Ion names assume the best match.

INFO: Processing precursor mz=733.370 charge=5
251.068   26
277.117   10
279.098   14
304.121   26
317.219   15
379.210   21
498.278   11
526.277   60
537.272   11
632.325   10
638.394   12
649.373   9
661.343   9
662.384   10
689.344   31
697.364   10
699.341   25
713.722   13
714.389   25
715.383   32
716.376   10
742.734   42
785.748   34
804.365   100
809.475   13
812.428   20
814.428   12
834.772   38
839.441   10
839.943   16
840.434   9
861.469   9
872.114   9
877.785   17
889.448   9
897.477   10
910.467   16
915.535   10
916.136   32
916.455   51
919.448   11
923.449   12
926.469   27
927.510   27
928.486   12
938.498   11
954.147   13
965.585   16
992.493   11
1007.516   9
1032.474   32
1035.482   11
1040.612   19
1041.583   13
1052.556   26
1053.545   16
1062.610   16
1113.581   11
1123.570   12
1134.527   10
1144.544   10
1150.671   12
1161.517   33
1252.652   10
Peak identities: 804.365 b7, 526.277 b5, 916.455 prec 4+, 742.734 y21 3+, 834.772 y23 3+, 785.748 y22 3+, 1161.517 b10, 1032.474 b9, 916.136 y25 3+, 689.344 b6, 927.510 y17 2+, 379.210 b4, 877.785 y24 3+, 965.585 y9, 317.219 y3, 279.098 int. YD, 713.722 y20 3+, 1041.583 y19 2+, 638.394 y6, 1113.581 y21 2+, 277.117 int. EF, 649.373 y12 2+, 661.343 a6
Rank 1: HAGLFYDLDEFESGLDRAEEAFGKDVLHAIAVK
Posterior probability: 99%
Not ruled out: -
Elemental formula: C166H248N42O52
Calculated monoisotopic mass: 3661.8053 Da
Explained intensity: 52%
Bonds covered: 16 of 32
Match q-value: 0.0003
Observed mass: 3661.814 Da
Order not fixed by the main ion series: H1-L4, L15-D16, R17-A21, F22-K24, D25-L27, H28-I30, A31-K33

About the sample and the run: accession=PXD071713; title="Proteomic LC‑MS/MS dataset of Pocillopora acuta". organism=Pocillopora acuta. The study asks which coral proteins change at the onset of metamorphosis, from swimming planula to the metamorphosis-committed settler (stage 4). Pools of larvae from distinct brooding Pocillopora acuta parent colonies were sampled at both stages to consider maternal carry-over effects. Digestion protease: trypsin. Which instrument and fragmentation? Q Exactive HF and HCD.